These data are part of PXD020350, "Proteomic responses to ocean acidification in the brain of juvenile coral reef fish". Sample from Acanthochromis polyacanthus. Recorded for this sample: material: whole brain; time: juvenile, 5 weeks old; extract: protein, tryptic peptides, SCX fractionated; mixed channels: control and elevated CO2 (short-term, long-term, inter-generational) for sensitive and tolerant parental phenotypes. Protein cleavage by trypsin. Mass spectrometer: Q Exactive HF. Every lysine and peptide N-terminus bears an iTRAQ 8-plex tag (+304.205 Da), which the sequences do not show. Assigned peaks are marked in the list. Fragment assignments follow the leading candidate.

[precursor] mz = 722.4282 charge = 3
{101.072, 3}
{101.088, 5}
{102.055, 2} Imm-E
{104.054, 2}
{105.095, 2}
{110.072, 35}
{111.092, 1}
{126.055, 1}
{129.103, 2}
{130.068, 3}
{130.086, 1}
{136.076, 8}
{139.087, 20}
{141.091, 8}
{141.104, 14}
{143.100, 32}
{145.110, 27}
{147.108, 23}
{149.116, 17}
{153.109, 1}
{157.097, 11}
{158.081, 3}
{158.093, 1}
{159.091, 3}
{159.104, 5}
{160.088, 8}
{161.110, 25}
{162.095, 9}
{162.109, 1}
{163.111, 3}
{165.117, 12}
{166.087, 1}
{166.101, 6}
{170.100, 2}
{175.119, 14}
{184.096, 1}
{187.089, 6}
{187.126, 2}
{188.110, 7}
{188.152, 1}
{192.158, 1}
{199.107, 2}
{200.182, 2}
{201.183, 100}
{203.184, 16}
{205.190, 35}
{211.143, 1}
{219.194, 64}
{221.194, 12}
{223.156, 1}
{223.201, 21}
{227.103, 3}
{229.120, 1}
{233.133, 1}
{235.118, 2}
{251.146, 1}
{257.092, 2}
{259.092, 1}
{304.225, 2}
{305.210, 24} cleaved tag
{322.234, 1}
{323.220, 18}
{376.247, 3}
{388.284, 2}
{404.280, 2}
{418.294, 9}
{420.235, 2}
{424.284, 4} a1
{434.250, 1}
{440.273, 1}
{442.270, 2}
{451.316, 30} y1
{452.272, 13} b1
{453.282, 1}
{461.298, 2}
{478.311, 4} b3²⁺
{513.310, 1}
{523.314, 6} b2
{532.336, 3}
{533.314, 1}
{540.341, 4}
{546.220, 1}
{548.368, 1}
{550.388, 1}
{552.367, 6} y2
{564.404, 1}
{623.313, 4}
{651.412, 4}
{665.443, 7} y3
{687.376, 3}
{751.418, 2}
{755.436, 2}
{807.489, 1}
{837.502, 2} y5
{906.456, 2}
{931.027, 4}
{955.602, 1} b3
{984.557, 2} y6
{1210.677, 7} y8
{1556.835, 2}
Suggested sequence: FAKPEFGDLTK, 90%
Modifications: only the fixed ones
Calculated monoisotopic mass: 2164.2660 Da
Error: -1.5 ppm
Explained intensity: 14%
Cleavages seen: 8 of 10
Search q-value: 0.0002
Protein match: PRA1 family protein (A0A3Q1F755)
Location: 23-33
Taxon: Acanthochromis polyacanthus
Residues the ladder does not order: P4-E5, G7-D8